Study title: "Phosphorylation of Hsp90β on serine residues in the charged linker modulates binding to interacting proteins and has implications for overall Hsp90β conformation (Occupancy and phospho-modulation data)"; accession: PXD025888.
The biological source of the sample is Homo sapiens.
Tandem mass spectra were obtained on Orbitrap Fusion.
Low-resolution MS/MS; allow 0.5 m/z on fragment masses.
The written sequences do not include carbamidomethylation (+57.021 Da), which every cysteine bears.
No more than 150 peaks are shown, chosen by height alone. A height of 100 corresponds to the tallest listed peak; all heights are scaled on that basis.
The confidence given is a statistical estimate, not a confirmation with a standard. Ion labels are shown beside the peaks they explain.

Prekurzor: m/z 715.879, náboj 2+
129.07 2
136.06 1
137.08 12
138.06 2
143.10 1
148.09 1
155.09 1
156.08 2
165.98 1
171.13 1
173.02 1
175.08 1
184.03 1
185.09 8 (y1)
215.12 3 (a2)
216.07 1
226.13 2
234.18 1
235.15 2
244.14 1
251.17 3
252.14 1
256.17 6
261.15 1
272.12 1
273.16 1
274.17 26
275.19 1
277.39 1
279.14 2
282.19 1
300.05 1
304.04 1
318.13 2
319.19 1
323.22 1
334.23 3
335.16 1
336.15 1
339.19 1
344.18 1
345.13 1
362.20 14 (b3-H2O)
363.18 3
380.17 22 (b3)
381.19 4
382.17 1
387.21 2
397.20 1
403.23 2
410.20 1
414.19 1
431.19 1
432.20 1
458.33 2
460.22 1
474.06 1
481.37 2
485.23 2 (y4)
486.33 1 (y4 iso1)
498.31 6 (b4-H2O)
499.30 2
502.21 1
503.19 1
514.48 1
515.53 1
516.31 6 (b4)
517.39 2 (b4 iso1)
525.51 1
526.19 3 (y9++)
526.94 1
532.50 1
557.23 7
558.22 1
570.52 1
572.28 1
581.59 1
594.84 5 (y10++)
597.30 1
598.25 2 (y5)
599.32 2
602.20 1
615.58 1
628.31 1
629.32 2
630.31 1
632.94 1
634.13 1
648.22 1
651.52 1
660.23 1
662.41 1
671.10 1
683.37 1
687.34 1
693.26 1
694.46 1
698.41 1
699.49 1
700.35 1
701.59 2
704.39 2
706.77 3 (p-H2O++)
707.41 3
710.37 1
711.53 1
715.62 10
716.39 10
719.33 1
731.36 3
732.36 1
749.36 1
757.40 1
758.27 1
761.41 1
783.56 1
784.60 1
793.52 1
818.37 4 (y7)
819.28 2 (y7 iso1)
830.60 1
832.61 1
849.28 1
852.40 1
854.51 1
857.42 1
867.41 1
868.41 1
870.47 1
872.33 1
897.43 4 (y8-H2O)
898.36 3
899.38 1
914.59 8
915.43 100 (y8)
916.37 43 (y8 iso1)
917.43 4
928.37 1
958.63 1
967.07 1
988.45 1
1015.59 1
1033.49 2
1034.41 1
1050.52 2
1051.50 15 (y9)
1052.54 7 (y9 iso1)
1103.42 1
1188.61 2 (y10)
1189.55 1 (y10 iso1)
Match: EIHK(+8.01)PGYLANDR(+10.01), almost certain, 99%
PTMs: a heavy SILAC label on K4 and a heavy SILAC label on R12 | Explained intensity: 54%